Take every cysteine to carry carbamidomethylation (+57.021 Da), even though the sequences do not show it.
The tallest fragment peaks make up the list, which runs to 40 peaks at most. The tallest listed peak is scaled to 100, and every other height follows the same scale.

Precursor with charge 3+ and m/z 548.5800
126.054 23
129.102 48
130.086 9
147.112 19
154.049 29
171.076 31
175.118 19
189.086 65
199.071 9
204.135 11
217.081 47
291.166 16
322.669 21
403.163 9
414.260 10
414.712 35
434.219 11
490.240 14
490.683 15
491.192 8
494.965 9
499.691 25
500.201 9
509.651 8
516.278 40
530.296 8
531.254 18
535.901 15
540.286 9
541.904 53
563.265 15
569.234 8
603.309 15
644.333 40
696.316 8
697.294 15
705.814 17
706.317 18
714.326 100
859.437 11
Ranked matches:
  SESTNHEQQSPQSGK (confident, 99%)
Modified residues: none; Chemical formula: C64H102N22O29; Matched intensity: 49%; Bond coverage: 8 of 14; Protein: Ubiquitin carboxyl-terminal hydrolase 8 (USP8, P40818); Position in protein: 425-439; Species: Homo sapiens; Measured neutral mass: 1642.718 Da; Residues the ladder does not order: S1-E2, S3-N5, H6-E7, P11-Q12
Annotated peaks: 129.102: y1-H2O, 130.086: y1-NH3, 147.112: y1, 189.086: a2, 199.071: b2-H2O, 204.135: y2, 217.081: b2, 291.166: y3, 516.278: y5, 563.265: y10 2+, 603.309: y6, 705.814: y13-NH3 2+, 706.317: y13-NH3 2+ isotope, 714.326: y13 2+, 859.437: y8

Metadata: The analysed material came from Homo sapiens. Conditions of this sample: material: glioblastoma cell line cells. Fragmentation used: HCD.